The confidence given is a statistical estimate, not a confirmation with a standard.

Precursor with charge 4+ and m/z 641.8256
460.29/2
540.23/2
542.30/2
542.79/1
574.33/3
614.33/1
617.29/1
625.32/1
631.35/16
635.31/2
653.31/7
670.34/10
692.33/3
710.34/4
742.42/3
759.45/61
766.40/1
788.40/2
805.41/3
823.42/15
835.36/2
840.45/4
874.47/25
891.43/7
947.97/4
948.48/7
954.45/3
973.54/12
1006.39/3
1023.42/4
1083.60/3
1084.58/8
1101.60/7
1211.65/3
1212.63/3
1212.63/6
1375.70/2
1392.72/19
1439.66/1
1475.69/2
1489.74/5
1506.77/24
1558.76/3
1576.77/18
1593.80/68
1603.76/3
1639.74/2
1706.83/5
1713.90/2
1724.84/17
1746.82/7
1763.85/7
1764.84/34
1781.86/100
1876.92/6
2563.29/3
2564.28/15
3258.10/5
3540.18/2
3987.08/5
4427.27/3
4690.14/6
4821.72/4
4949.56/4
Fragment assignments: 460.29 [y4], 574.33 [y5 +N], 631.35 [y6 +G], 759.45 [y7 +K], 874.47 [y8 +D], 973.54 [y9 +V], 1101.60 [y10 +Q], 1392.72 [y12 +YQ], 1506.77 [y13 +N], 1593.80 [y14 +S], 1724.84 [y15 +M], 1781.86 [y16 +G], 891.43 [y16^2], 947.97 [y17^2 +L], 670.34 [b6], 840.45 [b8 +LG], 614.33 [y6-NH3], 742.42 [y7-NH3], 1083.60 [y10-H2O], 1084.58 [y10-NH3], 542.30 [y10-H2O^2], 542.79 [y10-NH3^2], 1211.65 [y11-H2O], 1212.63 [y11-NH3], 1375.70 [y12-NH3], 1489.74 [y13-NH3], 1576.77 [y14-NH3], 788.40 [y14-H2O^2], 1706.83 [y15-H2O], 1763.85 [y16-H2O], 1764.84 [y16-NH3], 1876.92 [y17-H2O], 653.31 [b6-NH3], 766.40 [b7-NH3], 823.42 [b8-NH3], 954.45 [b9-NH3], 2564.28 [precursor], 948.48 [y17^2 iso1]
Possible sequences: {"LEIANELGMSNYQQVDKGNLTAR": "near certain"}
PTMs: none
Formula: C108H178N32O38S
Theoretical neutral mass: 2563.2701 Da
Precursor error: +1.3 ppm
Bonds covered: 13 of 22
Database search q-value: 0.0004
From protein: Small, acid-soluble spore protein alpha (sspA, Q183C2)
Position in protein: 24-46

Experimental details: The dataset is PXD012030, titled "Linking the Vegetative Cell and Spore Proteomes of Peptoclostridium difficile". Species sampled: Clostridioides difficile 630. Sample conditions: strain: 630; method: 15N metabolic labelling; ZIC-HILIC fractionation; nanoLC FT-ICR MS/MS. The sample was digested using trypsin.